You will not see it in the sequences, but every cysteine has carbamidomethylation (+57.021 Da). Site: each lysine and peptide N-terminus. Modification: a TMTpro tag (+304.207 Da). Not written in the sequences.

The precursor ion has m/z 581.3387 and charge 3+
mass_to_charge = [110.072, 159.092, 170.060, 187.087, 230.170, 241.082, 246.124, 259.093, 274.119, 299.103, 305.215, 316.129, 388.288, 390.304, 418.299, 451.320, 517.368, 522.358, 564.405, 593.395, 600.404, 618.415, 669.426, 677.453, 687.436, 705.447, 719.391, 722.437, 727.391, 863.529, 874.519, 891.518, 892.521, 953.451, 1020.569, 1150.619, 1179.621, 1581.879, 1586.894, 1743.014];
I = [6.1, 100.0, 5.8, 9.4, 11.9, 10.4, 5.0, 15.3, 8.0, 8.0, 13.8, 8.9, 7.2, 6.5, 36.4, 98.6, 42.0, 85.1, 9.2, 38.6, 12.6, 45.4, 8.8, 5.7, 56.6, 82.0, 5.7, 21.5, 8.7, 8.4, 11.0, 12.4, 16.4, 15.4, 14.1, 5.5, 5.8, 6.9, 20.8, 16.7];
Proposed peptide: LVTSWEEAAK
Probability: 99%
Other possibilities: none close
Theoretical neutral mass: 1740.9907 Da; Explained intensity: 80%; Cleavages seen: 9 of 9; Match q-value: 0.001; Precursor neutral mass: 1740.994 Da; Residues whose order the peaks leave open: none
Labelled peaks:
imm W: 159.092
int(EE-H2O): 241.082
int(SW-CO): 246.124
int(EE): 259.093
int(SW): 274.119
cleaved tag: 305.215
int(WE): 316.129
a1: 390.304
b1: 418.299
y1: 451.320
b2: 517.368
y2: 522.358
y3: 593.395
b3-H2O: 600.404
b3: 618.415
a4: 677.453
b4-H2O: 687.436
b4: 705.447
y4: 722.437
a5: 863.529
b5: 891.518
b6: 1020.569

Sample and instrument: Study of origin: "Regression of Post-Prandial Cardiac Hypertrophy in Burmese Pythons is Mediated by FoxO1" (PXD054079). Sampled organism(s): Python bivittatus. The sample was digested using trypsin. Instrument: Q Exactive HF-X. Note that fragments of known charge are reported as if singly charged.